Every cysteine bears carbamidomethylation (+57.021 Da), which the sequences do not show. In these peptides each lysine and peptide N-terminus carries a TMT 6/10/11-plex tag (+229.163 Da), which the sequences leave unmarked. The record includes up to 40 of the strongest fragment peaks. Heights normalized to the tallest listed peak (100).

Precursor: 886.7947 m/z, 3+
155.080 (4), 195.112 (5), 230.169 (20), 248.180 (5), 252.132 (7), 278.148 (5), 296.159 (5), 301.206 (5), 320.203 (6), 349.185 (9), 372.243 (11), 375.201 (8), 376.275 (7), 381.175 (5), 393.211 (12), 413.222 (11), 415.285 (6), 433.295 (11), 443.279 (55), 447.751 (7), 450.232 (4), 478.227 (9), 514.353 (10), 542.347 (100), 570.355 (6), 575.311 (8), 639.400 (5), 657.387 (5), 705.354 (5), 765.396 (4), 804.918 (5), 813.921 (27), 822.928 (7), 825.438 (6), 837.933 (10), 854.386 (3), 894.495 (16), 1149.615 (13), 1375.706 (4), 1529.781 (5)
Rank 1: AAAVPPPTPPGPEPSAPS(+79.97)ASHGK
Est. probability: 0.95
Could also be: AAAVPPPTPPGPEPSAPSAS(+79.97)HGK - 0.05
PTMs: phosphorylation on S18; Chemical formula: C110[13C]8H187N28[15N]2O37P; Theoretical neutral mass: 2657.3620 Da; Protein: adenylate kinase (CHLRE_12g519950v5, A0A2K3D425); Location: 2505-2527; Organism: Chlamydomonas reinhardtii; Precursor neutral mass: 2657.362 Da; Residues whose order the peaks leave open: P6-A19
Peak labels, assuming the first:
155.080: int(PG)
195.112: int(PP)
230.169: intact tag
252.132: int(PPG)
278.148: int(PPT-H2O)
296.159: int(PPT)
301.206: b1
349.185: int(PPGP)
372.243: b2
376.275: y1
381.175: int(PGPE)
393.211: int(PPPT)
415.285: a3
433.295: y2
443.279: b3
447.751: y7-H3PO4(2+)
450.232: int(PTPPG)
478.227: int(PPGPE)
514.353: a4
542.347: b4
570.355: y3
575.311: y10-H3PO4(2+)
639.400: b5
657.387: y4
765.396: y14-H3PO4(2+)
813.921: y15-H3PO4(2+)
894.495: y7-H3PO4
1149.615: y10-H3PO4
1375.706: y12-H3PO4
1529.781: y14-H3PO4

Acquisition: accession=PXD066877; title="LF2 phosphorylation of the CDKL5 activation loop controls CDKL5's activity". The sample was taken from Chlamydomonas reinhardtii. Sample details: method: TMT 6-plex, Q Exactive Plus. Peptides were generated by digestion with trypsin. Fragmentation technique: HCD.